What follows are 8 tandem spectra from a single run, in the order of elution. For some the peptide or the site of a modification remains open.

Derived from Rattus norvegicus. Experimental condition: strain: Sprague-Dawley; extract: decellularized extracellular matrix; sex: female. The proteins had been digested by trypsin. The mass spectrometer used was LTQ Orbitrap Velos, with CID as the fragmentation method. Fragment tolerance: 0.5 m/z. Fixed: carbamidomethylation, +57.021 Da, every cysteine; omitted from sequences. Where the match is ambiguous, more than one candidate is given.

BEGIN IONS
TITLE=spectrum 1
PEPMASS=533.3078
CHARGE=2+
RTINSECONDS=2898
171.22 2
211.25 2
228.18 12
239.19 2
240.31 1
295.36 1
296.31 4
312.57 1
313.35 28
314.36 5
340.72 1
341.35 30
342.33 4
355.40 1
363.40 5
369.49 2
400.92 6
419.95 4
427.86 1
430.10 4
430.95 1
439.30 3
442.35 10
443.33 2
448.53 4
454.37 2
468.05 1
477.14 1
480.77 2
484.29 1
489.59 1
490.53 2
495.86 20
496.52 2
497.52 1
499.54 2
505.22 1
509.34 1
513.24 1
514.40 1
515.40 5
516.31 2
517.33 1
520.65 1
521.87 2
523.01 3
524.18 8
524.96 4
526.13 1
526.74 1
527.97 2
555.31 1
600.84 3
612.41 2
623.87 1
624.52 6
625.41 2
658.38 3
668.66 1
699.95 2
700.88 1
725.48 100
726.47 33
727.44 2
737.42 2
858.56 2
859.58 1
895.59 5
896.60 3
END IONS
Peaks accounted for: y4 442.35, y6 612.41, y7 725.48, y7++ 363.40, y8++ 419.95, y9 895.59, y9++ 448.53, b3 228.18, b4 341.35, b5 454.37, b7 624.52, a4 313.35, y4 iso1 443.33, b7 iso1 625.41, y7 iso1 726.47, y9 iso1 896.60
Possible sequences:
- GIGLP(ox)GLP(ox)GPR - 75%

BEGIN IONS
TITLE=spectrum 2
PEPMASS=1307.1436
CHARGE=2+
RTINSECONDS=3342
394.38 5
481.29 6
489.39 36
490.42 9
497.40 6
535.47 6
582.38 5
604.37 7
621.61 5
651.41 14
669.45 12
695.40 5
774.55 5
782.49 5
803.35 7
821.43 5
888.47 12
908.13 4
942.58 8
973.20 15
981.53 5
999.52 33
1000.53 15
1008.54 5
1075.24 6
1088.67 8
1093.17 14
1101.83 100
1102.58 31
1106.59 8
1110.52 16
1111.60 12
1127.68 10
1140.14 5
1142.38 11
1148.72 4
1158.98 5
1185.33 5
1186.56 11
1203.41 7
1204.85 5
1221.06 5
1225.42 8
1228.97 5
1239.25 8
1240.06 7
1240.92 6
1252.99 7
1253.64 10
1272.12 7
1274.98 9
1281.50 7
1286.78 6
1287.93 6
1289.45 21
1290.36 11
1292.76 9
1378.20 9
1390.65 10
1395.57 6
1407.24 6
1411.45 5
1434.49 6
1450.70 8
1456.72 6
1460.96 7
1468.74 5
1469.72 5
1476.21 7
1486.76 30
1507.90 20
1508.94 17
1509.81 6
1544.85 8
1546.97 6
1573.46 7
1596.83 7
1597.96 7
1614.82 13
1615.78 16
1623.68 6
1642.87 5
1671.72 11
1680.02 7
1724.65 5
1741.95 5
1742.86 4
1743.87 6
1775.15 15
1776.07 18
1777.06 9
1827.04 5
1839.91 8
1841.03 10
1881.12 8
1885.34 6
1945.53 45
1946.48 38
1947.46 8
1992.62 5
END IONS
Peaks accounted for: y5 489.39, y6 604.37, y8 774.55, y10 942.58, y11 999.52, y12 1127.68, y16 1507.90, y19 1775.15, y21++ 973.20, y24++ 1101.83, b7 582.38, b8 669.45, b9 782.49, b13 1106.59, b17 1486.76, b18 1614.82, b19 1671.72, b21 1839.91, y11-H2O 981.53, y12-NH3 1110.52, y17-H2O 1546.97, b5-H2O 394.38, b8-H2O 651.41, b10-H2O 821.43, b13-H2O 1088.67, b17-H2O 1468.74, b18-H2O 1596.83, a6 497.40, y26++ or b14-NH3 1186.56, y5 iso1 490.42, y11 iso1 1000.53, y12-NH3 iso1 1111.60, b17-H2O iso1 1469.72, y16 iso1 1508.94, b18 iso1 1615.78, y19 iso1 1776.07, b21 iso1 1841.03
Possible sequences:
- GPSGLP(ox)GSP(ox)GPP(ox)GPP(ox)GIQGPAGLDGLDGK - 35%

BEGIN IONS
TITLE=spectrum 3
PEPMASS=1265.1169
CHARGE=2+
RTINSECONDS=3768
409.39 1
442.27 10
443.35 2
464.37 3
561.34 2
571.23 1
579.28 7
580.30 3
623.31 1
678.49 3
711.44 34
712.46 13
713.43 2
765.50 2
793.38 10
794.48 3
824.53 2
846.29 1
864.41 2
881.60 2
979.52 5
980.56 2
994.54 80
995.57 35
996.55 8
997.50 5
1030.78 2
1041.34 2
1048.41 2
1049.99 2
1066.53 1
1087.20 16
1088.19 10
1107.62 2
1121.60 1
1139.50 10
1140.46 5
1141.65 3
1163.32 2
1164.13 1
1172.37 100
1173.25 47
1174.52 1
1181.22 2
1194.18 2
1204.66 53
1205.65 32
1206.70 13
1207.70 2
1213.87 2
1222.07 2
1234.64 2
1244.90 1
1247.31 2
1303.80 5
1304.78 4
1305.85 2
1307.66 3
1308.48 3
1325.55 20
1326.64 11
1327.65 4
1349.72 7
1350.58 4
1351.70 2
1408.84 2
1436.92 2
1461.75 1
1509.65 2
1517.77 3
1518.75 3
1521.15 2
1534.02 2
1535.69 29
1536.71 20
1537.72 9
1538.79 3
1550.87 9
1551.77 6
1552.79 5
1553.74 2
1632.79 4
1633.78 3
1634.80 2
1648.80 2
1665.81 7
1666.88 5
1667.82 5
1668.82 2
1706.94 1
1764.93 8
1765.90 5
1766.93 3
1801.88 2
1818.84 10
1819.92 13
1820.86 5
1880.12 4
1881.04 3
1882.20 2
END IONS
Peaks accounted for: y4 442.27, y7 711.44, y8 824.53, y9 881.60, y10 994.54, y11 1107.62, y12 1204.66, y13 1303.80, y15 1550.87, y16 1665.81, y17 1764.93, y21++ 1087.20, y23++ 1172.37, b10 979.52, b13 1325.55, b15 1535.69, b18 1818.84, b13-H2O 1307.66, b15-H2O 1517.77, y4 iso1 443.35, y7 iso1 712.46, b10 iso1 980.56, y10 iso1 995.57, y12 iso1 1205.65, y13 iso1 1304.78, b13-H2O iso1 1308.48, b13 iso1 1326.64, b15-H2O iso1 1518.75, b15 iso1 1536.71, y15 iso1 1551.77, y16 iso1 1666.88, y17 iso1 1765.90, b18 iso1 1819.92
Possible sequences:
- GEP(ox)GPPVDVDSCVPIP(ox)GLP(ox)GVP(ox)GPR - 65%
- GEP(ox)GPPVDVDSCVPIP(ox)GLP(ox)GVPGP(ox)R - 5%
These differ only in where the modification sits.

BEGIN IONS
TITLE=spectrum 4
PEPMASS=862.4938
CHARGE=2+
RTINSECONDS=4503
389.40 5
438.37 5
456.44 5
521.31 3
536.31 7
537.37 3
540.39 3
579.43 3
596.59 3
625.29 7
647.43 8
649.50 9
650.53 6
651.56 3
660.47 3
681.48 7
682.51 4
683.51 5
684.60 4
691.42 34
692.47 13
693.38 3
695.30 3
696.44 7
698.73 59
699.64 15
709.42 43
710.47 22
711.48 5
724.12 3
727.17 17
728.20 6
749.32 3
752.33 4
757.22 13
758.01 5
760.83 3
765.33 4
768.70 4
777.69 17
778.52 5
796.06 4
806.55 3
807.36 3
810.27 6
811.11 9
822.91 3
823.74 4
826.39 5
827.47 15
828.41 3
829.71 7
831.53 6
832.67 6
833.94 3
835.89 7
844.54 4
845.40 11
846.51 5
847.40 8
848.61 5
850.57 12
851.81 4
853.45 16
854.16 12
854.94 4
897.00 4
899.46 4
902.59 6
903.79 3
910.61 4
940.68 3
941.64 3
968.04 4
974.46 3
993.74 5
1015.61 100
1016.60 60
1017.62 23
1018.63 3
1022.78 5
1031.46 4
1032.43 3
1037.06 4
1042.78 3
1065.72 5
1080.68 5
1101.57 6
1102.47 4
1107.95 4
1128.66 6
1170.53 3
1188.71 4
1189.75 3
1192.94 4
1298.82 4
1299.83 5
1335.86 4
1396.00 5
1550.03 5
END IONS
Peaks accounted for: y3 389.40, y4 536.31, y5 649.50, y7 845.40, y8 902.59, y9 1015.61, y10 1128.66, y12 1298.82, y13++ 698.73, y14++ 727.17, y15++ 777.69, b8 709.42, b13 1188.71, b14 1335.86, y7-H2O 827.47, b6-H2O 521.31, b8-H2O 691.42, prec-H2O++ 853.45, y4 iso1 537.37, b8-H2O iso1 692.47, b8 iso1 710.47, y7-H2O iso1 828.41, y7 iso1 846.51, y8 iso1 903.79, y9 iso1 1016.60, b13 iso1 1189.75
Possible sequences:
- GLTGPP(ox)GLP(ox)GPVIFTLR - 70%

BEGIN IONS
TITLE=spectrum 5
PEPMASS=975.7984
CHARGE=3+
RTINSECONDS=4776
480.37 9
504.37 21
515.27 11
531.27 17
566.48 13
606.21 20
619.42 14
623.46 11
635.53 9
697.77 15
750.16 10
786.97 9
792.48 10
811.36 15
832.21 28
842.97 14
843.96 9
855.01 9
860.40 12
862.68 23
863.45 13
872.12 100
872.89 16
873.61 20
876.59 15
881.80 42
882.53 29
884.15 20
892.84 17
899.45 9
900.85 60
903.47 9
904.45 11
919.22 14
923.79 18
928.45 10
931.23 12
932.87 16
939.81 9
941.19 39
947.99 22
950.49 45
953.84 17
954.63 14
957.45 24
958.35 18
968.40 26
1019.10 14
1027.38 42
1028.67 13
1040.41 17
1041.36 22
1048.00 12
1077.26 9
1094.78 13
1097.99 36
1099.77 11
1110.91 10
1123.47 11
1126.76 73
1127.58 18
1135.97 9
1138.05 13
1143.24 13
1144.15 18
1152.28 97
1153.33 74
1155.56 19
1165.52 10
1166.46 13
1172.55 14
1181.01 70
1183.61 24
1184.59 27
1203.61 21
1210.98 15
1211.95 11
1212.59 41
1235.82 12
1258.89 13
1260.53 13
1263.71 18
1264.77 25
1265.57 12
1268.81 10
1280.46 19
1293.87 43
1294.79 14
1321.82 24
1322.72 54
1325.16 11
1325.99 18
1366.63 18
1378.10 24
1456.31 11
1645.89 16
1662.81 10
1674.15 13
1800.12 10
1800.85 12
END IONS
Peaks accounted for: y4 504.37, y5 619.42, y10 1263.71, y14 1645.89, y15++ 872.12, y16++ 900.85, y21++ 1152.28, y22++ 1181.01, y25++ 1321.82, y25+++ 881.80, b6 566.48, b7 623.46, b11 1027.38, b12 1126.76, b13 1183.61, b18 1662.81, b18++ 832.21, b21++ 1041.36, y17-H2O++ 941.19, b13-H2O 1165.52, b12 iso1 1127.58
Possible sequences:
- GPEGPQGPP(ox)GHVGPP(ox)GPDECEILDIIMK - 35%

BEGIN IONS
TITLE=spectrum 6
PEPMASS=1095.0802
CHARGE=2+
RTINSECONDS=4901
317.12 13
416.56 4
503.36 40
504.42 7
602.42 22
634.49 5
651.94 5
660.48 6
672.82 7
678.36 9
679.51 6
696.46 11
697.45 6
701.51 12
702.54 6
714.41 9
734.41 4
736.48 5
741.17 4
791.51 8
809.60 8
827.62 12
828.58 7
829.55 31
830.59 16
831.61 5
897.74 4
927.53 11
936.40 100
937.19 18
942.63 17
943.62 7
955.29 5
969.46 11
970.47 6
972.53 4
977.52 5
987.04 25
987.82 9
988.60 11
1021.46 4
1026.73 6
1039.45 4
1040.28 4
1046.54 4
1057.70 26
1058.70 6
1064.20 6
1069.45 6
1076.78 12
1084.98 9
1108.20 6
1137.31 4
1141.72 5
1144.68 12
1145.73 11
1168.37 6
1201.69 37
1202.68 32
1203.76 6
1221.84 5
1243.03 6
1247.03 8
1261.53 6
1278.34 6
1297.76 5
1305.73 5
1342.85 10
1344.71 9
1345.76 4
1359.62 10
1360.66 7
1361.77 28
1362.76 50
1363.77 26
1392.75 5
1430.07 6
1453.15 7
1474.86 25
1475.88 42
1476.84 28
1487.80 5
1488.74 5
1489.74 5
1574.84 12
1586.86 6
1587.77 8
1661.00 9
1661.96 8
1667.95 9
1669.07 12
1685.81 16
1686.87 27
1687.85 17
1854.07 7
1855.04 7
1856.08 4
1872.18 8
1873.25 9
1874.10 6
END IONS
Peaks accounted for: y3 317.12, y5 503.36, y6 602.42, y7 701.51, y8 829.55, y9 942.63, y10 1057.70, y11 1144.68, y12 1201.69, y13 1361.77, y14 1474.86, y16 1661.00, y18++ 936.40, y19++ 987.04, b7 714.41, b8 827.62, b13 1359.62, b14 1487.80, b15 1586.86, b16 1685.81, y13-NH3 1344.71, b7-H2O 696.46, b8-H2O 809.60, b9-H2O 969.46, b16-H2O 1667.95, y5 iso1 504.42, b7-H2O iso1 697.45, y7 iso1 702.54, b8 iso1 828.58, y8 iso1 830.59, y9 iso1 943.62, y10 iso1 1058.70, y12 iso1 1202.68, y13-NH3 iso1 1345.76, b13 iso1 1360.66, b14 iso1 1488.74, y16 iso1 1661.96
Possible sequences:
- DTTPLSVLCGSDIQVVSVGIK selected as M+1 - 75%
- DTTPLSVLCGSDIQ(deam)VVSVGIK - 10%
Deamidation and a 13C precursor both add about 1 Da.

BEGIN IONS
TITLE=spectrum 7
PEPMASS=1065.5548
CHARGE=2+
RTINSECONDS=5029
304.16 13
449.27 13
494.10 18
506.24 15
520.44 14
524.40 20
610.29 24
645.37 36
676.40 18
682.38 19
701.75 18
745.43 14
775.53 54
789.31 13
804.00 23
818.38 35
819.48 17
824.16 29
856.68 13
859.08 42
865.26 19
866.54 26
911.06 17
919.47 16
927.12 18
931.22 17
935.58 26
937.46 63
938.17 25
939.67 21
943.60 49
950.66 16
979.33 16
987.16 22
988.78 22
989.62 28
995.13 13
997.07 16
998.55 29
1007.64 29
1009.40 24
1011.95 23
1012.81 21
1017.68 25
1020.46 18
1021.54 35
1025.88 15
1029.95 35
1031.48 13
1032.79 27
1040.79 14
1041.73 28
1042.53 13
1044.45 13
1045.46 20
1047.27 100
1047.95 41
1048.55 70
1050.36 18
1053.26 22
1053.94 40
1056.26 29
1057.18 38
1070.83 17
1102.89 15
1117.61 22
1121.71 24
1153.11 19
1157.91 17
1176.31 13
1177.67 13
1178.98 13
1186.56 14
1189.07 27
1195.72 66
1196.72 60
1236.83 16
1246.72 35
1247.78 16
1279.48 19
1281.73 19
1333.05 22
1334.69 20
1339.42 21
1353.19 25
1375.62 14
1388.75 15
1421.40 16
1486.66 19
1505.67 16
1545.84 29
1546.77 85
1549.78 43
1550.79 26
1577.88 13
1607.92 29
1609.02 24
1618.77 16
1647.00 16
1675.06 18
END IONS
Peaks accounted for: y7 645.37, y13 1195.72, y17 1549.78, y17++ 775.53, y18++ 804.00, y22++ 988.78, b6 524.40, b11 935.58, b12 1048.55, y11-H2O 1007.64, y13-H2O 1177.67, b6-H2O 506.24, b12-NH3 1031.48, y13 iso1 1196.72, y17 iso1 1550.79
Possible sequences:
- GPP(ox)GAQGPP(ox)GSP(ox)GPLGIAGLTGAR - 35%

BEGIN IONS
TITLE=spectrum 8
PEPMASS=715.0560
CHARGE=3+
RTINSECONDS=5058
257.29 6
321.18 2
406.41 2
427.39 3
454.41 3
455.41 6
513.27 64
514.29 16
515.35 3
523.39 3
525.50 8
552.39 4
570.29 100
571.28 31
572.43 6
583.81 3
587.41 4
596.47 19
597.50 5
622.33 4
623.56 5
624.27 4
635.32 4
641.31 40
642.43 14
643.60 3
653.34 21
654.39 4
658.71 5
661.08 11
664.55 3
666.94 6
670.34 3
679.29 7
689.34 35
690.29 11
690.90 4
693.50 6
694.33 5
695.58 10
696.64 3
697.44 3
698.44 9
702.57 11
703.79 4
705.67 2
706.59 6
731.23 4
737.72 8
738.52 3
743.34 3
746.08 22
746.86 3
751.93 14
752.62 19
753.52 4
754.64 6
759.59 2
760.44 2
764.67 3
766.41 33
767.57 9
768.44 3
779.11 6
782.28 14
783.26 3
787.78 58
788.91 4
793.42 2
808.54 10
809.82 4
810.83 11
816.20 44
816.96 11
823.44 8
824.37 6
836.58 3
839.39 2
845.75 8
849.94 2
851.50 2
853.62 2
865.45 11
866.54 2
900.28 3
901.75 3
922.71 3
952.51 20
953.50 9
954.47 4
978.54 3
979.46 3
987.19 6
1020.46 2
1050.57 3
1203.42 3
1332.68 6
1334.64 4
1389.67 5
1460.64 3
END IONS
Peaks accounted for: y5 513.27, y6 570.29, y7 641.31, y13++ 596.47, y14++ 661.08, y15++ 689.34, y16++ 746.08, y22++ 987.19, b8 653.34, b9 766.41, b10 823.44, b11 952.51, b15 1332.68, b15++ 666.94, b16 1389.67, b16++ 695.58, b17++ 751.93, b18++ 787.78, b19++ 816.20, y7-NH3 624.27, y9-H2O 793.42, b8-H2O 635.32, y5 iso1 514.29, y6 iso1 571.28, y7 iso1 642.43, b8 iso1 654.39, b9 iso1 767.57, b11 iso1 953.50
Possible sequences:
- GLP(ox)GIAGALGEP(ox)GPLGIAGPP(ox)GAR - 65%
- GLP(ox)GIAGALGEPGP(ox)LGIAGPP(ox)GAR - 5%
These differ only in where the modification sits.